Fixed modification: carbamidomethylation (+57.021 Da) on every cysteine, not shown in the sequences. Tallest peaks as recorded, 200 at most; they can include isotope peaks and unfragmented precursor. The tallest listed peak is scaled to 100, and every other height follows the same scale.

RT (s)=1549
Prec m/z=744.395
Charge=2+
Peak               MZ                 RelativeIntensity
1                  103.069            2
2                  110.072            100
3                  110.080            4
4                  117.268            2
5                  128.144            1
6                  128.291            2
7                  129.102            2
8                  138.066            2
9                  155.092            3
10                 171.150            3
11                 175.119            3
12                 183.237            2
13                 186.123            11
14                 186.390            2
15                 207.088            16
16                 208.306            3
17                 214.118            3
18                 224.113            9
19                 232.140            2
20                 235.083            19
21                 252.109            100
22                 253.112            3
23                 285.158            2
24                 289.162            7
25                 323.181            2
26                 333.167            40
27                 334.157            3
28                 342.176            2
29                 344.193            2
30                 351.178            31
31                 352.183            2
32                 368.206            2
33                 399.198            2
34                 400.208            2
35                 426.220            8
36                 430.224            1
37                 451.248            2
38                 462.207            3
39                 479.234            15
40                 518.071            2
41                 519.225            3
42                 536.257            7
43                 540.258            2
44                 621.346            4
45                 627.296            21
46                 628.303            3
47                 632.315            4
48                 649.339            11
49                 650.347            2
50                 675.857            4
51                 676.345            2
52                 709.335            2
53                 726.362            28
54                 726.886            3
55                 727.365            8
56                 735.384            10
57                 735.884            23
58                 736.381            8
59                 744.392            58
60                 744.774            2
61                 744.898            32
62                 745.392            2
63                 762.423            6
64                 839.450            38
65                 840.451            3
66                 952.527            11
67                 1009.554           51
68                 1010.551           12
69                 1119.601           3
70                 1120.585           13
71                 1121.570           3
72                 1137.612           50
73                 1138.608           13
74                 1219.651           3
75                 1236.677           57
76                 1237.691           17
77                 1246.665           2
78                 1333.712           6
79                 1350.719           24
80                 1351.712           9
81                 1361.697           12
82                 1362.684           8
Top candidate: HNVQGIIVSNHGGR
Reliability: 99%
Not ruled out: none in contention
PTMs: none; Elemental formula: C62H102N24O19; Observed mass: 1486.775 Da; Residues the ladder does not order: none
Interpreted peaks: 110.072 [imm(H)] | 175.119 [y1+] | 186.123 [NV-CO internal] | 214.118 [NV internal] | 224.113 [a2+] | 232.140 [y2+] | 235.083 [b2-NH3+] | 252.109 [b2+] | 253.112 [b2+ isotope] | 285.158 [VQG internal] | 289.162 [y3+] | 323.181 [a3+] | 333.167 [b3-H2O+] | 342.176 [NVQ internal] | 351.178 [b3+] | 352.183 [b3+ isotope] | 399.198 [NVQG internal] | 426.220 [y4+] | 462.207 [b4-NH3+] | 479.234 [b4+] | 519.225 [b5-NH3+] | 536.257 [b5+] | 540.258 [y5+] | 621.346 [a6+] | 627.296 [y6+] | 628.303 [y6+ isotope] | 632.315 [b6-NH3+] | 649.339 [b6+] | 650.347 [b6+ isotope] | 675.857 [y13++] | 709.335 [y7-NH3+] | 726.362 [y7+] | 727.365 [y7+ isotope] | 735.384 [precursor-H2O++] | 735.884 [precursor-NH3++] | 736.381 [precursor-NH3++ isotope] | 744.392 [precursor++] | 744.898 [precursor++ isotope] | 762.423 [b7+] | 839.450 [y8+] | 840.451 [y8+ isotope] | 952.527 [y9+] | 1009.554 [y10+] | 1010.551 [y10+ isotope] | 1119.601 [y11-H2O+] | 1120.585 [y11-NH3+] | 1137.612 [y11+] | 1138.608 [y11+ isotope] | 1219.651 [y12-NH3+] | 1236.677 [y12+] | 1237.691 [y12+ isotope] | 1333.712 [y13-NH3+] | 1350.719 [y13+] | 1351.712 [y13+ isotope]

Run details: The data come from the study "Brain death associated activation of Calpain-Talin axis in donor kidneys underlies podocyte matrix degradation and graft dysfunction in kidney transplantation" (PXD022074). Organism: Homo sapiens. Sample details: run type: fraction series; material: kidney cortex biopsy, pooled; fraction: gel slice 16. Cleaved with trypsin. MS instrument: Q Exactive HF.